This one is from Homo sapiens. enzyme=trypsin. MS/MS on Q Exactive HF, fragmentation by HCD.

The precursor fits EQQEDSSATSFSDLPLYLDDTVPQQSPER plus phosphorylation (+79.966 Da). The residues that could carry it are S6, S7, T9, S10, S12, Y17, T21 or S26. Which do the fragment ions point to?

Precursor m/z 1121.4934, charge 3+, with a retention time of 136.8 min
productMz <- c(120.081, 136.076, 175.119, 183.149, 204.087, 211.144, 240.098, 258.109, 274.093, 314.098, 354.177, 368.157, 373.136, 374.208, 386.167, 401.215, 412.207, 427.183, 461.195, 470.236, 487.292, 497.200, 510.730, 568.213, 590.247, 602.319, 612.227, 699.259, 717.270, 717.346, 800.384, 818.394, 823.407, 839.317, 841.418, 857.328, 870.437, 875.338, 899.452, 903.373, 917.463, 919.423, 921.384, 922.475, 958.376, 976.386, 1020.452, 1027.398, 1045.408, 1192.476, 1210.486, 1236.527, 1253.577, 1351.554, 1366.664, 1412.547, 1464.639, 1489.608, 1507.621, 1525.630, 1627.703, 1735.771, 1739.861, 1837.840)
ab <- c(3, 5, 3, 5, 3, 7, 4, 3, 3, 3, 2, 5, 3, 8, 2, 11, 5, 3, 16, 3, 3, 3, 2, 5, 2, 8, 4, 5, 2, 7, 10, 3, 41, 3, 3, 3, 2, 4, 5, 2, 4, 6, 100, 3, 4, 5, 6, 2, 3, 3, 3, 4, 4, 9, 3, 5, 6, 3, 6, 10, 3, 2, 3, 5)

Fits S26, not T21: y7(2+) at 461.195, y7 at 921.384 and y8 at 1020.452. The evidence from y7(2+) at 461.195, y7 at 921.384 and y11 at 1351.554 fits S26 and not Y17. Supporting ion data: y7(2+) at 461.195, y7 at 921.384 and b14 at 1525.630. Fit: S26, not S12. The modification is on S26: EQQEDSSATSFSDLPLYLDDTVPQQS(+79.97)PER.

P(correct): 0.99
Peak annotations: immonium F 120.081, immonium Y 136.076, y1 175.119, LP-28 internal 183.149, LP internal 211.144, b2-18 240.098, b2 258.109, PQQ internal 354.177, b3-18 368.157, QED internal 373.136, PLY internal 374.208, b3 386.167, y3 401.215, y7-98(2+) 412.207, y7(2+) 461.195, y4-98 470.236, LPLY internal 487.292, b4-18 497.200, y8(2+) 510.730, y4 568.213, PLYLD internal 602.319, b5-18 612.227, b6-18 699.259, b6 717.270, PLYLDD internal 717.346, y7-98 823.407, b8-18 857.328, y15-98(2+) 870.437, b8 875.338, y7-18 903.373, y15(2+) 919.423, y7 921.384, y8-98 922.475, b9-18 958.376, b9 976.386, y8 1020.452, b10-18 1045.408, b11-18 1192.476, b11 1210.486, y10 1236.527, y11-98 1253.577, y11 1351.554, y12-98 1366.664, b13 1412.547, y12 1464.639, b14-18 1507.621, b14 1525.630, y13 1627.703, b16 1735.771, y15-98 1739.861, y15 1837.840